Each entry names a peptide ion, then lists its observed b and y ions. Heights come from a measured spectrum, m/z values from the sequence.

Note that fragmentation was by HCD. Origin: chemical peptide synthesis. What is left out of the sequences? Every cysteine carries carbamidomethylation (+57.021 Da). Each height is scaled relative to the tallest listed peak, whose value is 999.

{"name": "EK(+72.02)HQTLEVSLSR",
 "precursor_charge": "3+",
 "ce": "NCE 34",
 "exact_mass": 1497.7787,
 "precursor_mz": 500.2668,
 "mz_array": [175.12, 262.15, 348.67, 375.24, 462.27, 467.22, 561.34, 595.28, 690.38, 696.33, 803.46, 809.42, 938.46],
 "intensity_array": [572, 200, 67, 187, 999, 125, 598, 122, 513, 254, 71, 90, 108],
 "annotation": ["y1", "y2", "b5²⁺", "y3", "y4", "b3", "y5", "b4", "y6", "b5", "y7", "b6", "b7"]}

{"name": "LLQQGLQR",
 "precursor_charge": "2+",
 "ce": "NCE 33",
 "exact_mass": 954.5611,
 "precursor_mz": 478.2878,
 "mz_array": [175.12, 227.18, 303.18, 355.23, 416.26, 473.28, 601.34, 729.40, 842.48],
 "intensity_array": [335, 165, 190, 52, 51, 570, 540, 999, 216],
 "annotation": ["y1", "b2", "y2", "b3", "y3", "y4", "y5", "y6", "y7"]}

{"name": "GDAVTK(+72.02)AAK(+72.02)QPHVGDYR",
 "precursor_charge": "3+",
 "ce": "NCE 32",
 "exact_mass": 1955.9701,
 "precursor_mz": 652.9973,
 "mz_array": [173.06, 175.12, 227.11, 244.09, 338.18, 343.16, 373.68, 422.21, 444.21, 453.21, 486.24, 510.23, 586.30, 606.32, 609.30, 621.81, 644.32, 657.33, 715.36, 724.38, 746.36, 752.89, 757.39, 807.92, 843.41, 857.45, 892.97, 950.48, 971.47, 1171.59, 1242.62, 1313.66],
 "intensity_array": [87, 148, 2, 786, 999, 115, 31, 74, 62, 16, 13, 230, 77, 11, 125, 213, 79, 446, 37, 13, 40, 15, 222, 332, 836, 22, 9, 3, 171, 62, 121, 135],
 "annotation": ["b2", "y1", "y3²⁺", "b3", "y2", "b4", "y6²⁺", "y7²⁺", "b5", "y3", "y8²⁺", "y4", "y9²⁺", "b11²⁺", "y5", "y10²⁺", "b6", "y11²⁺", "b7", "b13²⁺", "y6", "b14²⁺", "y12²⁺", "y13²⁺", "y7", "y14²⁺", "y15²⁺", "y16²⁺", "y8", "y9", "y10", "y11"]}

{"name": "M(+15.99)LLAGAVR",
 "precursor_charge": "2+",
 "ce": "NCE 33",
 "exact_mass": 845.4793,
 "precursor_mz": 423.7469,
 "mz_array": [175.12, 261.13, 274.19, 345.22, 374.21, 402.25, 473.28, 586.37, 699.45],
 "intensity_array": [676, 335, 34, 45, 238, 387, 973, 999, 193],
 "annotation": ["y1", "b2", "y2", "y3", "b3", "y4", "y5", "y6", "y7"]}

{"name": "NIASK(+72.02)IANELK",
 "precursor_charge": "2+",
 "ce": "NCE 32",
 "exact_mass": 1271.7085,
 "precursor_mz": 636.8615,
 "mz_array": [147.11, 228.13, 260.20, 299.17, 389.24, 487.78, 503.28, 563.81, 574.32, 586.32, 687.40, 699.40, 887.52, 974.55, 1045.59, 1126.61, 1158.67],
 "intensity_array": [311, 748, 269, 370, 39, 73, 299, 27, 434, 26, 465, 11, 154, 495, 999, 31, 16],
 "annotation": ["y1", "b2", "y2", "b3", "y3", "y8²⁺", "y4", "b10²⁺", "y5", "b5", "y6", "b6", "y7", "y8", "y9", "b10", "y10"]}

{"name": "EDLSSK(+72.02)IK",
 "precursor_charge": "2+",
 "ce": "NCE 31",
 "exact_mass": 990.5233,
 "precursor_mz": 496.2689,
 "mz_array": [147.11, 245.08, 260.20, 374.23, 423.22, 460.31, 547.34, 634.38, 747.46, 862.49],
 "intensity_array": [621, 415, 268, 56, 53, 247, 539, 999, 417, 60],
 "annotation": ["y1", "b2", "y2", "y6²⁺", "b7²⁺", "y3", "y4", "y5", "y6", "y7"]}

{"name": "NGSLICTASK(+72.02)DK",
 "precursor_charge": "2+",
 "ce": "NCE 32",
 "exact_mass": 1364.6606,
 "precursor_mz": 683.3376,
 "mz_array": [147.11, 172.07, 259.10, 262.14, 372.19, 462.26, 485.27, 549.29, 597.81, 620.32, 721.37, 817.39, 994.49, 1194.60, 1251.62],
 "intensity_array": [226, 802, 902, 252, 660, 334, 71, 681, 13, 714, 999, 10, 53, 20, 131],
 "annotation": ["y1", "b2", "b3", "y2", "b4", "y3", "b5", "y4", "y10²⁺", "y5", "y6", "b8", "y8", "y10", "y11"]}